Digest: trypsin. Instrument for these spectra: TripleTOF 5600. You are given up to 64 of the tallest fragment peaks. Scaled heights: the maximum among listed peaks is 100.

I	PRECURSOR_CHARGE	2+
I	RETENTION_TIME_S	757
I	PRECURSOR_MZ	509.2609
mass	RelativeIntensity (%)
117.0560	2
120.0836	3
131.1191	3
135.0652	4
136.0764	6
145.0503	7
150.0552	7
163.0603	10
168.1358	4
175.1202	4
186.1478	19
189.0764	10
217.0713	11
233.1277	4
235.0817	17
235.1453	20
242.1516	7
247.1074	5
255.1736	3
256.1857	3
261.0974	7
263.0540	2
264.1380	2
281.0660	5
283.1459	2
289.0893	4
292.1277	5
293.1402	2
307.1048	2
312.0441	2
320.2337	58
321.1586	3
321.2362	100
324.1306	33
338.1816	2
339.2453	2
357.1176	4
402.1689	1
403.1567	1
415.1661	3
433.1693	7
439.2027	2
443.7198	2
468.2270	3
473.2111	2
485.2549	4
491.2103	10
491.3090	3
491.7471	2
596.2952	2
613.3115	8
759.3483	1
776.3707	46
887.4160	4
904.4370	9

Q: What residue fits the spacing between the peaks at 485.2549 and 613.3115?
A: The gap comes to 128.0566. The residue that fits is glutamine (Q), residue mass 128.0586.

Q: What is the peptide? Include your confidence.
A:
- IQYQFYR	very high, 99%

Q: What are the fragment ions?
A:
m/z 120.0836: imm F
m/z 136.0764: imm Y
m/z 175.1202: y1
m/z 242.1516: b2
m/z 321.1586: y2-NH3
m/z 338.1816: y2
m/z 439.2027: YQF internal
m/z 468.2270: y3-NH3
m/z 485.2549: y3
m/z 596.2952: y4-NH3
m/z 613.3115: y4
m/z 759.3483: y5-NH3
m/z 776.3707: y5
m/z 887.4160: y6-NH3
m/z 904.4370: y6

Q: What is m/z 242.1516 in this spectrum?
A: The peak at m/z 242.1516 is the ion b2, which here means the first 2 residues (IQ), charge 1+.

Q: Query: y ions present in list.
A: y1, y2, y3, y4, y5 and y6.

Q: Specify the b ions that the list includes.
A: b2.